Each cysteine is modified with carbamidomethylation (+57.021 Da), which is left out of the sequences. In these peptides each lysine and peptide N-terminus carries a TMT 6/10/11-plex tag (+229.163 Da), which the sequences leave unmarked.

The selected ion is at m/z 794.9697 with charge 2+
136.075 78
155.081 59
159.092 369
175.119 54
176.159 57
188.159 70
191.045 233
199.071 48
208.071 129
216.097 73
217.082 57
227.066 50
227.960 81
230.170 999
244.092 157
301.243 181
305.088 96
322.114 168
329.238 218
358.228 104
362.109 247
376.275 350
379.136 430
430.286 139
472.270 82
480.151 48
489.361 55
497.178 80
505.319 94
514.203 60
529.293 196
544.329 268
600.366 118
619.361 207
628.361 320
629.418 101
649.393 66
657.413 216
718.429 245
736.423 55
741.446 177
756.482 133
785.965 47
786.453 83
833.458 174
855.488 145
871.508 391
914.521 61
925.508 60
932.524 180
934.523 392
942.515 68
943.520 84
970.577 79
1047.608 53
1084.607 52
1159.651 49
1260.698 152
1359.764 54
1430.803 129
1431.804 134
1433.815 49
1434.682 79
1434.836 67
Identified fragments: 230.170 -> whole tag | 301.243 -> a1 | 329.238 -> b1 | 376.275 -> y1 | 430.286 -> b2 | 505.319 -> y2 | 544.329 -> b3 | 619.361 -> y3 | 629.418 -> a4 | 657.413 -> b4 | 718.429 -> y4 | 756.482 -> b5 | 785.965 -> prec-H2O 2+ | 786.453 -> prec-NH3 2+ | 833.458 -> y5 | 871.508 -> b6 | 914.521 -> y6-H2O | 932.524 -> y6 | 970.577 -> b7 | 1159.651 -> y8 | 1260.698 -> y9
Peptide call: VTNLVDVNEK, near certain, 99%
Mods: only the fixed ones
Molecular formula: C64[13C]8H123N15[15N]2O22
Calculated monoisotopic mass: 1587.9238 Da
Precursor error: +0.7 ppm
Matched intensity: 46%
Bond coverage: 9 of 9
Source protein: Eukaryotic translation initiation factor 3 subunit C (eIF3c, A1ZAX1)
Residues: 829-838
Precursor neutral mass: 1587.925 Da
Residues the ladder does not order: none

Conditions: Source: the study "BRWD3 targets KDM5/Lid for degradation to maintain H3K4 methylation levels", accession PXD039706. Species sampled: Drosophila melanogaster. Cleaved with trypsin. Fragment spectra were generated by HCD and measured on Orbitrap Fusion.